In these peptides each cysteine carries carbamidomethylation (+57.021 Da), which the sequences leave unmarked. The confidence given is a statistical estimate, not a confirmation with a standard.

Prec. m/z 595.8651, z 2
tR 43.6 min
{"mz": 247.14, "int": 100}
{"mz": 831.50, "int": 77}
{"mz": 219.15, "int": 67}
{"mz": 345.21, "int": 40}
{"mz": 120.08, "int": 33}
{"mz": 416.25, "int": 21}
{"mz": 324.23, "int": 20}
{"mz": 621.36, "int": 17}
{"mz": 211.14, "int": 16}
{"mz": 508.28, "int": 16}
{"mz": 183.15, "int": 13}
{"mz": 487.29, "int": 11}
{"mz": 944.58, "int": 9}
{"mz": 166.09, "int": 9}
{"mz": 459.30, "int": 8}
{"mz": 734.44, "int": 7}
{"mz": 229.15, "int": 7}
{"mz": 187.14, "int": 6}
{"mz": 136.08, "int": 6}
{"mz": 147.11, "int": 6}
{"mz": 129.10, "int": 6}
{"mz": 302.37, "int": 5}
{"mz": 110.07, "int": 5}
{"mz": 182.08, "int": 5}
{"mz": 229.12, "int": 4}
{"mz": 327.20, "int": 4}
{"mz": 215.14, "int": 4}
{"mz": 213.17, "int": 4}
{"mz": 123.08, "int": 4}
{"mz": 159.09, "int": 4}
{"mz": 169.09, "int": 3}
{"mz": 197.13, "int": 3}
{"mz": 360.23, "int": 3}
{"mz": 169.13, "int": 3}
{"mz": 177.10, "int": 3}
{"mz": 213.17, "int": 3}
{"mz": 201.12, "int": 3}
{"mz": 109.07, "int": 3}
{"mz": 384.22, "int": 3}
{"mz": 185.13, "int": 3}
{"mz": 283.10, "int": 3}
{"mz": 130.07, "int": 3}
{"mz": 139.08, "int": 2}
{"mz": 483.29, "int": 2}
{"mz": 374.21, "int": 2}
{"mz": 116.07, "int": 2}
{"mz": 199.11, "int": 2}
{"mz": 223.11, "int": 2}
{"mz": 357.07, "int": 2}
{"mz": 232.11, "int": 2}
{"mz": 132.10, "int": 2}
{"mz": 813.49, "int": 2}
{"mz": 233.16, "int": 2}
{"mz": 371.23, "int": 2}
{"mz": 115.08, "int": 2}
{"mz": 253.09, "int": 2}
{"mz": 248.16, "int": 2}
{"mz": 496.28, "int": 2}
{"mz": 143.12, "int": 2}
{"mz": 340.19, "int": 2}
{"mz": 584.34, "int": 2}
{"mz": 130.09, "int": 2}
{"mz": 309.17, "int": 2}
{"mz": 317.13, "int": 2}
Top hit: VFIPILYPTK
Estimated probability: 99%
Could also be: none found
PTMs: none
Formula: C61H95N11O13
Theoretical neutral mass: 1189.7111 Da
Share of listed intensity explained: 79%
Cleavages seen: 8 of 9
Precursor neutral mass: 1189.716 Da
Residues whose order the peaks leave open: V1-F2
Interpreted peaks:
147.11: y1
248.16: y2
345.21: y3
508.28: y4
621.36: y5
734.44: y6
831.50: y7
416.25: y7++
944.58: y8
247.14: b2
360.23: b3
129.10: y1-H2O
130.09: y1-NH3
327.20: y3-H2O
813.49: y7-H2O
219.15: a2
183.15: int. IP-CO
199.11: int. PT
211.14: int. IP
324.23: int. IPI
374.21: int. LYP
487.29: int. PILY
584.34: int. PILYP
120.08: imm. F
136.08: imm. Y

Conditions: The biological material was derived from Legionella pneumophila. The digest was prepared with trypsin. The fragmentation method was HCD, and the measurements were made on Q Exactive.